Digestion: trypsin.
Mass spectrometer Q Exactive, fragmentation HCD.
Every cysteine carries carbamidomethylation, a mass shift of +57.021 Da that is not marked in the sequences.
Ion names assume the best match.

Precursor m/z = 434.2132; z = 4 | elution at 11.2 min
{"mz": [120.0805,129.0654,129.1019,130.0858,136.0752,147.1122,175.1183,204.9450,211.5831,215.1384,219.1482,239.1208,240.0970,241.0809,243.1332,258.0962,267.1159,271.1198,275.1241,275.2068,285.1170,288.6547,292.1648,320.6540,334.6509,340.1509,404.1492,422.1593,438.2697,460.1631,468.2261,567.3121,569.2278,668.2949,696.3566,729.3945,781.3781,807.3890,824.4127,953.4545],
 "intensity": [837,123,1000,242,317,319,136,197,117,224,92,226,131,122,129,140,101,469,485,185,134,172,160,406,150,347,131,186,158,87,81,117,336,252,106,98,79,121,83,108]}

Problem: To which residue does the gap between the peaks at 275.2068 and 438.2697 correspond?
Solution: Observed difference: 163.0629. Matching residue: tyrosine (Y). Residue mass: 163.0633.

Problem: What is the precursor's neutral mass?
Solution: The value is 1732.824 Da, the product of (m/z − 1.00728) and 4.

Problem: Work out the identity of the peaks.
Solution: 147.1122 [y1], 275.2068 [y2], 438.2697 [y3], 567.3121 [y4], 696.3566 [y5], 824.4127 [y6], 953.4545 [y7], 275.1241 [b2], 422.1593 [b3], 211.5831 [b3 2+], 569.2278 [b4], 285.1170 [b4 2+], 668.2949 [b5], 334.6509 [b5 2+], 781.3781 [b6], 129.1019 [y1-H2O], 130.0858 [y1-NH3], 807.3890 [y6-NH3], 468.2261 [y7-H2O 2+], 404.1492 [b3-H2O], 215.1384 [int(LE-CO)], 243.1332 [int(LE)], 292.1648 [int(YK)], 120.0805 [imm F], 136.0752 [imm Y]

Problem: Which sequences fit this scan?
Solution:
* HHM[Oxidation]FVLEQEEYKK (0.99)

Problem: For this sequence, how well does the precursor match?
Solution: Theoretical m/z = 434.2133, thus error = -0.3 ppm.